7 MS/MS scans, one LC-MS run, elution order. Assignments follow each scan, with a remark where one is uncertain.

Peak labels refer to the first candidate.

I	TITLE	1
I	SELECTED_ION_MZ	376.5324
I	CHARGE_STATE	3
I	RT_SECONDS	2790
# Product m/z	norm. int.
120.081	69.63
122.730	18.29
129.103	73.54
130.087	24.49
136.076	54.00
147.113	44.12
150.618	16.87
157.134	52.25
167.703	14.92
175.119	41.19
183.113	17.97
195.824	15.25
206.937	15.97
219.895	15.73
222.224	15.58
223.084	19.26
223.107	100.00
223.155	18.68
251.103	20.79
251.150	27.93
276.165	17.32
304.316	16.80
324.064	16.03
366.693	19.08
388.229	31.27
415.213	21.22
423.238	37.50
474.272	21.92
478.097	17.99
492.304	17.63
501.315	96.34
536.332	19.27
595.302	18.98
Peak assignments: no assignments
Proposed peptide: no reliable match
Precursor neutral mass: 1126.575 Da

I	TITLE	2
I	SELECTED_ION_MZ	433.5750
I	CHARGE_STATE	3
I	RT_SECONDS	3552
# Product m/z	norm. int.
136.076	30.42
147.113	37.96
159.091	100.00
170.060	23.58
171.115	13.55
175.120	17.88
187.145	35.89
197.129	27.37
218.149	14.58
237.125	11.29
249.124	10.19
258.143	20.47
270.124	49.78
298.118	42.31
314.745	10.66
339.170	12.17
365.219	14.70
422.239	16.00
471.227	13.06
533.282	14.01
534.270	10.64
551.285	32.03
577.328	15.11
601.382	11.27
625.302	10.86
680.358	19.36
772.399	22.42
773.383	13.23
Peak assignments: no assignments
Proposed peptide: none found
Precursor neutral mass: 1297.703 Da

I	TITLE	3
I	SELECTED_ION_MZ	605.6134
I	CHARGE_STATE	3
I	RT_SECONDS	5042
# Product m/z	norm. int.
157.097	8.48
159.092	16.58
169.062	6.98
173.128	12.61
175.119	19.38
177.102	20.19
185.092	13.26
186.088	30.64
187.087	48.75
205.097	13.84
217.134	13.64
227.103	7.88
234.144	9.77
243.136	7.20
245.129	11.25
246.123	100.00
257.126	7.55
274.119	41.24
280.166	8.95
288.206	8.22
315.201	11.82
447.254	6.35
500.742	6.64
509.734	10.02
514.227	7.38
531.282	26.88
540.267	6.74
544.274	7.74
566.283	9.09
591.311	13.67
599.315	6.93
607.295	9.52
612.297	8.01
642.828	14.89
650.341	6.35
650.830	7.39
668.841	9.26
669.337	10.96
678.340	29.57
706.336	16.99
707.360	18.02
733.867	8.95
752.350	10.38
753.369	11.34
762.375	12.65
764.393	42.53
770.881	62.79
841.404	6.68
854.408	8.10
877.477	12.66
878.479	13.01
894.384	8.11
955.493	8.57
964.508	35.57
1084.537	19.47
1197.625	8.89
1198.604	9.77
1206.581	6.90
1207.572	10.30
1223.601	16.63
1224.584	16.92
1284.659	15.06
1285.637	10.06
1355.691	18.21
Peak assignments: no assignments
Proposed peptide: unknown
Precursor neutral mass: 1813.818 Da

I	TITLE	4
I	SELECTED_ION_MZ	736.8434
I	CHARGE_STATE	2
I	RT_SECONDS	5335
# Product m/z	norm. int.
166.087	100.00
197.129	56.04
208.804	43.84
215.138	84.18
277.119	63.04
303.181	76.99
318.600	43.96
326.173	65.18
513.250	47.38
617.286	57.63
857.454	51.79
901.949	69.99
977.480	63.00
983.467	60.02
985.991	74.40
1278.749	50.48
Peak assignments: no assignments
Proposed peptide: none found
Precursor neutral mass: 1471.672 Da

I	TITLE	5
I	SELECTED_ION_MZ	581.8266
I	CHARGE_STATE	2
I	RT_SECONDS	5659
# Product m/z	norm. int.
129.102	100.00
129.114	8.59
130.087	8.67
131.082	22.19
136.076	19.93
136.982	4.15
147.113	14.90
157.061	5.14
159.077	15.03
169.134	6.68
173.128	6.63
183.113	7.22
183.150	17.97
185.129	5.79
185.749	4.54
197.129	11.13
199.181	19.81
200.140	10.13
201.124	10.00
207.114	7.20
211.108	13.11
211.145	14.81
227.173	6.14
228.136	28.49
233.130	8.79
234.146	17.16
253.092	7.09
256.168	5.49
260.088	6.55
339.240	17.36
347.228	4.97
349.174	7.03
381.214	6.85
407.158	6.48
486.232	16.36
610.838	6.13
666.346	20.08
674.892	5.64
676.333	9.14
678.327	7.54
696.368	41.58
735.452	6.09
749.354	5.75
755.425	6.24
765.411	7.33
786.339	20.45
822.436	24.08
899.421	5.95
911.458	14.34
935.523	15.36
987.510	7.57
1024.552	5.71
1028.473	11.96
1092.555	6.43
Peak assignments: 147.113 (y1 +K); 666.346 (y6); 765.411 (y7 +V); 822.436 (y8 +G); 935.523 (y9 +L); 228.136 (b2 +LN); 129.102 (y1-H2O); 130.087 (y1-NH3); 211.108 (b2-NH3); 381.214 (b4-NH3); 200.140 (a2); 260.088 (internal-SGD); 407.158 (internal-SGDF)
Proposed peptide: LNLGVSGDFIK
Probability: 95%
Mods: none
Organism: Mus musculus
Precursor neutral mass: 1161.639 Da
Probable second peptide in the scan: ASDGSFSLPLKPVISQPIHDSK (4+, m/z 581.56): 159.077 (b2); 234.146 (y2); 349.174 (y3); 486.232 (y4); 696.368 (y6); 911.458 (y8)

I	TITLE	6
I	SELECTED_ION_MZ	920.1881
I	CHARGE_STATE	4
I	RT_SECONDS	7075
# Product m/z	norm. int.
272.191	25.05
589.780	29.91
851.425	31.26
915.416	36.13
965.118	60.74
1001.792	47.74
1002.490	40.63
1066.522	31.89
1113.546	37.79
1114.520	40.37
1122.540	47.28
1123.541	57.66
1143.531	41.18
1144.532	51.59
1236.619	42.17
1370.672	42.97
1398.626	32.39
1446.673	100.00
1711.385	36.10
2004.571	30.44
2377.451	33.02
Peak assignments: no assignments
Proposed peptide: no reliable match
Precursor neutral mass: 3676.723 Da

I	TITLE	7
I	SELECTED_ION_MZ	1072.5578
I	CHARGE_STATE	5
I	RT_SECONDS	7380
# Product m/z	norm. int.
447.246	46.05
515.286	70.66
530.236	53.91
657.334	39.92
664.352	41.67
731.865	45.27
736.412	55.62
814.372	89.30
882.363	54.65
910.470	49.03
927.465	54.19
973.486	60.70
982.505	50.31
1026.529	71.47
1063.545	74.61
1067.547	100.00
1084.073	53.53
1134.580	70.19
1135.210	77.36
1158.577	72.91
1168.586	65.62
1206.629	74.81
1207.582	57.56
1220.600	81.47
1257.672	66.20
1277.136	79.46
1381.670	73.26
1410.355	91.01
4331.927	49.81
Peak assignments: no assignments
Proposed peptide: no confident match
Precursor neutral mass: 5357.753 Da

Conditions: The biological material was derived from Mus musculus. Proteolysis was carried out with trypsin. Instrument used: Orbitrap Exploris 480. Fragmentation used: HCD.